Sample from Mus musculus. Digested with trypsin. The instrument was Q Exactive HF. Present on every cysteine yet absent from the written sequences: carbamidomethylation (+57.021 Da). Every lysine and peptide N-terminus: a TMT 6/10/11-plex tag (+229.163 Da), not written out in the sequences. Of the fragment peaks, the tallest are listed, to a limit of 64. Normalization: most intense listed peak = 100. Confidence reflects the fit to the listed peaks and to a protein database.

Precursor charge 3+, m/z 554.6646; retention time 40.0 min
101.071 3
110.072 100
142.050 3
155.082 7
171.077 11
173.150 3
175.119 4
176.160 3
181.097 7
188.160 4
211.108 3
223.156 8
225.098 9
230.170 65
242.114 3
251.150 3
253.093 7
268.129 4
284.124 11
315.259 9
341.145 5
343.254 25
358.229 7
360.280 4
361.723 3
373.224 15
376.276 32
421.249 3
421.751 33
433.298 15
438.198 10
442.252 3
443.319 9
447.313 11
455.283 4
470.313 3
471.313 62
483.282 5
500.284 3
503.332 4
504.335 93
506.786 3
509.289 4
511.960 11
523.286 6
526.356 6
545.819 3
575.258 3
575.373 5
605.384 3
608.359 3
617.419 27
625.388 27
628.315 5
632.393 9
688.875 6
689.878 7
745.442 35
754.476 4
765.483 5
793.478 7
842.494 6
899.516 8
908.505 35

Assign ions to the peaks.
| m/z | ion |
|---|---|
| 376.276 | y1 +K |
| 447.313 | y2 +A |
| 504.335 | y3 +G |
| 617.419 | y4 +I |
| 754.476 | y5 +H |
| 343.254 | b1 +L |
| 471.313 | b2 +Q |
| 625.388 | b4 +PG |
| 793.478 | b6 +PA |
| 908.505 | b7 +D |
| 523.286 | b8^2+ +H |
| 608.359 | b4-NH3 |
| 315.259 | a1 |
| 443.319 | a2 |
| 765.483 | a6 |
| 155.082 | internal PG |
| 223.156 | internal HI-CO |
| 225.098 | internal DH-CO |
| 251.150 | internal HI |
| 253.093 | internal DH |
| 284.124 | internal PAD |
| 341.145 | internal GPAD |
| 438.198 | internal PGPAD |
| 575.258 | internal PGPADH |
| 101.071 | Imm-Q |
| 110.072 | Imm-H |
| 230.170 | whole tag |

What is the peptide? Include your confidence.
* LQPGPADHIGAK, 0.99